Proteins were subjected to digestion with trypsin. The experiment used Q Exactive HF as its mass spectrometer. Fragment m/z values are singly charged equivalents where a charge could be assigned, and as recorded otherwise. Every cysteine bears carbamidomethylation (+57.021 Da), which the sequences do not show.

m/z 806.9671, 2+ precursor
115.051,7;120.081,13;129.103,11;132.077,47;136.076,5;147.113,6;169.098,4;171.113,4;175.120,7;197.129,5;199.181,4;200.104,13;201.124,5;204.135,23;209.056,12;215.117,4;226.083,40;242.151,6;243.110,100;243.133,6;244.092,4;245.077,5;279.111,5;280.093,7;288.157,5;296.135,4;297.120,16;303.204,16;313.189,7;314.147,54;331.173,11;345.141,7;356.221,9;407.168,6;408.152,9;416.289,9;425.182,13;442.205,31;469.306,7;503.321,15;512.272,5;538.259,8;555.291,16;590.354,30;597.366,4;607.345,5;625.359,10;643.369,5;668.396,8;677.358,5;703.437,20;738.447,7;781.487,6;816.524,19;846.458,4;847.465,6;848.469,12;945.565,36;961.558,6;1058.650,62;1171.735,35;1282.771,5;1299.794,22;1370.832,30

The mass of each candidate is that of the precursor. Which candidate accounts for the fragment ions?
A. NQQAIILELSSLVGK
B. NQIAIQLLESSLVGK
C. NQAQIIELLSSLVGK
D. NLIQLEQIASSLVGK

Candidate C, NQAQIIELLSSLVGK. The b and y ion matches total 14 for A, 9 for B, 17 for C and 6 for D.

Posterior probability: 99%
Fragment annotation:
129.10  y1-18
147.11  y1
200.10  internal QA
201.12  internal LS
204.14  y2
215.12  a2
226.08  b2-17
242.15  internal QI
243.11  b2
243.13  internal IE
288.16  internal LSS
296.14  b3-18
297.12  b3-17
303.20  y3
313.19  internal AQI
314.15  b3
356.22  internal IIE
416.29  y4
425.18  b4-17
442.21  b4
469.31  internal IIEL
503.32  y5
538.26  b5-17
555.29  b5
590.35  y6
703.44  y7
816.52  y8
945.57  y9
1058.65  y10
1171.74  y11
1282.77  y12-17
1299.79  y12
1370.83  y13